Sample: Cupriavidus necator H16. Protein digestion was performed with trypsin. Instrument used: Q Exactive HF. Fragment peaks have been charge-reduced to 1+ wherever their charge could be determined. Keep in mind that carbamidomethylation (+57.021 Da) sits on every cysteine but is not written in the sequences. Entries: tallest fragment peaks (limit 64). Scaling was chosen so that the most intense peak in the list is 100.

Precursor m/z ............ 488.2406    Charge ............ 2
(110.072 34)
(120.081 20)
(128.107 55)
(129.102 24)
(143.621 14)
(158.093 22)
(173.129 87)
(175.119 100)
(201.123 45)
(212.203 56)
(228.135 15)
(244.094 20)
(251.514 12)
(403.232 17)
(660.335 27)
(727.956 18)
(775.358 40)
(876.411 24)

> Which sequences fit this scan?
1) VTDQEIDR (very high)

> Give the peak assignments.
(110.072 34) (none)
(120.081 20) (none)
(128.107 55) (none)
(129.102 24) (none)
(143.621 14) (none)
(158.093 22) (y1-NH3+)
(173.129 87) (a2+)
(175.119 100) (y1+)
(201.123 45) (b2+)
(212.203 56) (none)
(228.135 15) (none)
(244.094 20) (internal DQ)
(251.514 12) (none)
(403.232 17) (y3+)
(660.335 27) (y5+)
(727.956 18) (none)
(775.358 40) (y6+)
(876.411 24) (y7+)

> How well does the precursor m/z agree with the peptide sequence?
The theoretical value, m/z 488.2407, yields a relative error of -0.2 ppm.